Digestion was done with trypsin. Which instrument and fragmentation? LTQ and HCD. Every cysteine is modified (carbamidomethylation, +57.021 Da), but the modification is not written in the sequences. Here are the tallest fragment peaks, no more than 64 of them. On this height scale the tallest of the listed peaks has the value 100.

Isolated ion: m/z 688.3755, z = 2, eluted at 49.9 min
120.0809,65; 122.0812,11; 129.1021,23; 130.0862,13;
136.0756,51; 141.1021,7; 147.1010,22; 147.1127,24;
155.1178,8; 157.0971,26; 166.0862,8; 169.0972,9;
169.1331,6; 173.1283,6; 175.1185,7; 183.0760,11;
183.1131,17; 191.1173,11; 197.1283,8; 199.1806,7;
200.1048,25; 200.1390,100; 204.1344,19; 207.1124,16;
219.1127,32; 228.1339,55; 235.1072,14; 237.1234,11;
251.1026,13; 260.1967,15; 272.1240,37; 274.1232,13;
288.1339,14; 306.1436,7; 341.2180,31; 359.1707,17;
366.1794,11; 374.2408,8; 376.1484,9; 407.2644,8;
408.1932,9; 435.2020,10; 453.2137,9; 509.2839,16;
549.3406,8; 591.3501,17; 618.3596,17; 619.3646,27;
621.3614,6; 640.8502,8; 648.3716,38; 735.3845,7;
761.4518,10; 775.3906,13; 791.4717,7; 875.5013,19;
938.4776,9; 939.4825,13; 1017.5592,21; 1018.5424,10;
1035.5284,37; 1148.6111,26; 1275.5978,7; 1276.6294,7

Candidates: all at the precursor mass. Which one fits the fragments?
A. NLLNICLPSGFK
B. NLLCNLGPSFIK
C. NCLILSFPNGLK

NLLCNLGPSFIK, option B. For the b and y ions, the match counts are 6 for A, 11 for B and 3 for C.

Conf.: 0.99
Explained peaks:
200.1390 → a2
120.0809 → immonium F
228.1339 → b2
648.3716 → y6
1035.5284 → y9
341.2180 → b3
1148.6111 → y10
147.1127 → y1
129.1021 → y1-H2O
875.5013 → y8
591.3501 → y5
207.1124 → internal-SF-CO
260.1967 → y2
235.1072 → internal-SF
130.0862 → y1-NH3
274.1232 → internal-LC
761.4518 → y7
407.2644 → y3